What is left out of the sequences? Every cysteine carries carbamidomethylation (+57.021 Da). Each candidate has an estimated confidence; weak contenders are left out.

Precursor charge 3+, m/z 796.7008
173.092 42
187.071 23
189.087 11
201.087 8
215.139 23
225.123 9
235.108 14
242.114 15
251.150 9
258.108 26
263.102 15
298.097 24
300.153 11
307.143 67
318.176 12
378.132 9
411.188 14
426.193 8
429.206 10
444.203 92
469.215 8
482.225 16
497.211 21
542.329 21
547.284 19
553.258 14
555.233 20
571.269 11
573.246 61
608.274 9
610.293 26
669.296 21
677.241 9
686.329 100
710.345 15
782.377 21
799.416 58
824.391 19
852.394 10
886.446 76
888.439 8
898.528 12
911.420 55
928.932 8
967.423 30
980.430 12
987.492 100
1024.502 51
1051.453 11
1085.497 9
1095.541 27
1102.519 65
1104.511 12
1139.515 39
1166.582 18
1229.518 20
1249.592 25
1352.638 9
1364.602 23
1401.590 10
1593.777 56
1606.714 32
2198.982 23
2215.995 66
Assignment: ATSGNTHLGGQDFDTSLLEHCK
Est. probability: 99%
Modifications: only the fixed ones; Calculated mass: 2387.0812 Da; Error: -0.3 ppm; Neutral mass: 2387.081 Da; Order not shown by the fragments: A1-T2, S3-T6, G9-Q11, C21-K22
Identified fragments: 686.329: y5+; 987.492: y8+; 444.203: y3+; 886.446: y7+; 307.143: y2+; 2215.995: y20+; 1102.519: y9+; 573.246: y4+; 799.416: y6+; 173.092: b2+; 1139.515: b12+; 1606.714: y14+; 1249.592: y10+; 298.097: int(HC); 1364.602: y11+; 2198.982: y20-NH3+; 782.377: b8+; 669.296: b7+; 555.233: y4-H2O+; 263.102: int(DF); 242.114: b3-H2O+; 235.108: int(DF-CO); 189.087: int(TS); 1401.590: b14+; 1085.497: y9-NH3+; 378.132: int(DFD); 251.150: int(HL); 928.932: y16++; 426.193: y3-H2O+

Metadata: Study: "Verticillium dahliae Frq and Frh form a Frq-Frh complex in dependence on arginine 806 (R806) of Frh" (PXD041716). Species: Verticillium dahliae JR2. The study tests whether the clock proteins Frq and Frh of the plant pathogenic fungus Verticillium dahliae form a complex, and whether this depends on arginine 806 of Frh. GFP pull-downs from strains expressing Frh-GFP or Frh(R806H)-GFP were compared with a wild-type control carrying free GFP, in three biological replicates. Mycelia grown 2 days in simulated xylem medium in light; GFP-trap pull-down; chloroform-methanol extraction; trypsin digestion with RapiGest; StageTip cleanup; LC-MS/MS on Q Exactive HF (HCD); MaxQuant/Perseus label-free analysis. Experimental condition: strain: JR2; material: mycelium; medium: simulated xylem medium; time: 2 days; extract: GFP pull-down eluate. The digestion used trypsin. The instrument was Q Exactive HF. Note that fragments of known charge are reported as if singly charged.